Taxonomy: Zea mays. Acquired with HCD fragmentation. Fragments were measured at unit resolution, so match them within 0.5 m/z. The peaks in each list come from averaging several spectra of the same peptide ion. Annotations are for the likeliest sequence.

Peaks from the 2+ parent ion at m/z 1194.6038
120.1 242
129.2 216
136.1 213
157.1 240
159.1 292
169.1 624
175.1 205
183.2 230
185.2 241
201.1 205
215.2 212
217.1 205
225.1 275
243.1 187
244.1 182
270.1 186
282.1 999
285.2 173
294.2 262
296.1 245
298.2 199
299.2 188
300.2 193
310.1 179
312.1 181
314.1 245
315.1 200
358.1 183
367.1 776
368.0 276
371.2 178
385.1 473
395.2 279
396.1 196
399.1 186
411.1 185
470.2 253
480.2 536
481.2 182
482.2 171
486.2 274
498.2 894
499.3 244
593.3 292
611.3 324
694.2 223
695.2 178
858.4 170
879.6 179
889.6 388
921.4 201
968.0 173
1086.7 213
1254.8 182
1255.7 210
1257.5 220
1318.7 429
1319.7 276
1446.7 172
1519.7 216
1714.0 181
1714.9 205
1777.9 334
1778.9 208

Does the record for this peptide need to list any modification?
Yes, the peptide has oxidation on M9.

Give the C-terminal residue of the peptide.
The residue is lysine (K).

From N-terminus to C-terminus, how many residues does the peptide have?
Number of residues: 23.

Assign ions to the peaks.
ion	m/z
b5	498.2
b4-H2O	367.1
b5-H2O	480.2
b4	385.1
y12	1318.7
y17^2+	889.6
y17	1777.9
b6	611.3
b6-H2O	593.3
y12 M+1	1319.7
b4-H2O M+1	368.0
y2	294.2
a5	470.2
b3-H2O	296.1
b3	314.1
b5 M+1	499.3
Imm-F	120.1
y6	694.2
y21^2+	1086.7
y17 M+1	1778.9
b2	217.1
b5-H2O M+1	481.2
y14	1446.7

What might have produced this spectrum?
SEPALIPSM[Oxidation]GAPSVDLLGIDDFK 0.99

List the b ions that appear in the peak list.
b2, b3, b4, b5 and b6.